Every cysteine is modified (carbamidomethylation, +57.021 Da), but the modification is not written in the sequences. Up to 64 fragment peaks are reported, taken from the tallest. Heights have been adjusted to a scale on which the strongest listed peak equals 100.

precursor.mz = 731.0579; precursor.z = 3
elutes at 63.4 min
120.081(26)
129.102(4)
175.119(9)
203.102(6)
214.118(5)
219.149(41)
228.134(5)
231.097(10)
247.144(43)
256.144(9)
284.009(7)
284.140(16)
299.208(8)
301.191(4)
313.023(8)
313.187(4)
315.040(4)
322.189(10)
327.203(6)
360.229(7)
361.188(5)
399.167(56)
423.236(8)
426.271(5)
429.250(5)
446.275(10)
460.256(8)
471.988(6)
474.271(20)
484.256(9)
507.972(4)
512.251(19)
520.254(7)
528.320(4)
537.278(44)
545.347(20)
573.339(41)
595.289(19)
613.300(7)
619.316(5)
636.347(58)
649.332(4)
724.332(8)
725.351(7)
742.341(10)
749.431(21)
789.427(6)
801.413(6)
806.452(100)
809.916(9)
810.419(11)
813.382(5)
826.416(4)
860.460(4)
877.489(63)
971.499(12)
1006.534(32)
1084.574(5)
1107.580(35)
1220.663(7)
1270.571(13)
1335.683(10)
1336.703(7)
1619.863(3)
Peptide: VFLGGVPWDITEAGLVNTFR [99%]
Molecular formula: C103H155N25O28
Mass error: +2.1 ppm
Explained intensity: 83%
Organism: Homo sapiens
Neutral mass: 2190.152 Da
Order not shown by the fragments: V1-F2, P7-W8
Ion assignments:
120.081(26) = imm(F)
129.102(4) = n/a
175.119(9) = y1
203.102(6) = int(TE-CO)
214.118(5) = int(VN)
219.149(41) = a2
228.134(5) = int(LGG)
231.097(10) = int(TE)
247.144(43) = b2
256.144(9) = int(PW-CO)
284.009(7) = n/a
284.140(16) = int(PW)
299.208(8) = n/a
301.191(4) = n/a
313.023(8) = n/a
313.187(4) = n/a
315.040(4) = n/a
322.189(10) = y2
327.203(6) = int(LVN)
360.229(7) = b3
361.188(5) = n/a
399.167(56) = int(PWD)
423.236(8) = y3
426.271(5) = n/a
429.250(5) = n/a
446.275(10) = a5
460.256(8) = n/a
471.988(6) = n/a
474.271(20) = b5
484.256(9) = n/a
507.972(4) = n/a
512.251(19) = int(PWDI)
520.254(7) = y4-NH3
528.320(4) = n/a
537.278(44) = y4
545.347(20) = a6
573.339(41) = b6
595.289(19) = n/a
613.300(7) = int(PWDIT)
619.316(5) = y5-NH3
636.347(58) = y5
649.332(4) = n/a
724.332(8) = n/a
725.351(7) = n/a
742.341(10) = int(PWDITE)
749.431(21) = y6
789.427(6) = y7-NH3
801.413(6) = n/a
806.452(100) = y7
809.916(9) = y14^2
810.419(11) = y14^2 isotope
813.382(5) = n/a
826.416(4) = n/a
860.460(4) = y8-NH3
877.489(63) = y8
971.499(12) = b9
1006.534(32) = y9
1084.574(5) = b10
1107.580(35) = y10
1220.663(7) = y11
1270.571(13) = n/a
1335.683(10) = y12
1336.703(7) = n/a
1619.863(3) = n/a

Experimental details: Biological source: Homo sapiens. The peptides come from proteins digested with trypsin. The method of fragmentation was HCD.